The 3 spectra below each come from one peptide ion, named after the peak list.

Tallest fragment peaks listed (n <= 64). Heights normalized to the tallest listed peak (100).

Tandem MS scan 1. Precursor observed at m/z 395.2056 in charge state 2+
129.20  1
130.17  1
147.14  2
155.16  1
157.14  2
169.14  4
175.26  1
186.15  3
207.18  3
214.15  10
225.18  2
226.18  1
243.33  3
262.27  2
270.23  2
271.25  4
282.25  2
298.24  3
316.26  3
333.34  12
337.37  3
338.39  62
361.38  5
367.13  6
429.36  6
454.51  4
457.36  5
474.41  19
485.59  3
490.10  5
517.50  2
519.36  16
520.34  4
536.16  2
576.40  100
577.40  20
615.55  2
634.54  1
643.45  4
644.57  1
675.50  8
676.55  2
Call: GGVGWWK
P(correct): 95%
Alternatives: n/a
Fragment ions: y4 = 576.40, y5^2+ = 338.39, y4 isotope = 577.40, y3 = 519.36, y2 = 333.34, b3 = 214.15, y5 = 675.50, a5 = 429.36, b5 = 457.36, b6 = 643.45, y3 isotope = 520.34, b4 = 271.25, y2-NH3 = 316.26, a3 = 186.15, a4 = 243.33, y5 isotope = 676.55, y1 = 147.14, b6 isotope = 644.57

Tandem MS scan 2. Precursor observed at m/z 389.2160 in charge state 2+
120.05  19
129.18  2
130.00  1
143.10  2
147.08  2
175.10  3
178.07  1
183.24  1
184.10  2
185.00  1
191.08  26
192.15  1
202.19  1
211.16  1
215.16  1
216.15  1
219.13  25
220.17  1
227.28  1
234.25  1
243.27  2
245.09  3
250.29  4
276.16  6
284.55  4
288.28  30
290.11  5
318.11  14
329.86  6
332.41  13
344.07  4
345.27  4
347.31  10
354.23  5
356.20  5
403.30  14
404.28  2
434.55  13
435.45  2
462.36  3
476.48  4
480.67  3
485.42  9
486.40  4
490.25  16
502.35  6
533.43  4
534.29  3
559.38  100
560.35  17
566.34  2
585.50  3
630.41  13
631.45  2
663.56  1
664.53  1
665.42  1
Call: FAGVDIR
P(correct): 95%
Alternatives: n/a
Fragment ions: y5 = 559.38, y2 = 288.28, a2 = 191.08, b2 = 219.13, y5 isotope = 560.35, b5 = 490.25, y3 = 403.30, y6 = 630.41, b3 = 276.16, y4 = 502.35, y1 = 175.10, b6-H2O = 585.50, y6 isotope = 631.45, y3 isotope = 404.28

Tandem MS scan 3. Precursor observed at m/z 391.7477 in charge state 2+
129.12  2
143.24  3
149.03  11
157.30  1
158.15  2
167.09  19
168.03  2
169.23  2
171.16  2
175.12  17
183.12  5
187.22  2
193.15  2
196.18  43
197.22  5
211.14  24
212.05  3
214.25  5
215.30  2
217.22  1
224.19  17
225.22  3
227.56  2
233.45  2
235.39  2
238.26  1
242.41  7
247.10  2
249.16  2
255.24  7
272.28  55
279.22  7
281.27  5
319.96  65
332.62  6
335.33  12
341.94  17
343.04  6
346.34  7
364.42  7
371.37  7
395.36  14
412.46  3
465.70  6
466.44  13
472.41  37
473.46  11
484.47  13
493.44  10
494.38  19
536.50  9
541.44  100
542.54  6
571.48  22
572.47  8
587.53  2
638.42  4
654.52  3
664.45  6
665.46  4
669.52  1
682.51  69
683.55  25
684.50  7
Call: QLGLVPR
P(correct): 95%
Alternatives: n/a
Fragment ions: y5 = 541.44, y2 = 272.28, b5-NH3 = 494.38, y1 = 175.12, b2-H2O = 224.19, b4-NH3 = 395.36, y4-H2O = 466.44, y4 = 484.47, b5-H2O = 493.44, y3 = 371.37, y2-NH3 = 255.24, y5 isotope = 542.54, b3-H2O = 281.27, a2 = 214.25, b4 = 412.46, y6 = 654.52

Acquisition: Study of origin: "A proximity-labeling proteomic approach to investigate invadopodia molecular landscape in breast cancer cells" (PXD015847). Sampled organism(s): Homo sapiens. Sample details: strain: MDA-MB-231; material: cells; extract: avidin pulldown of biotinylated proteins. Protease for the digest: trypsin. Mass spectrometer used: LTQ Orbitrap Velos. Fragment m/z values are accurate only to about 0.5.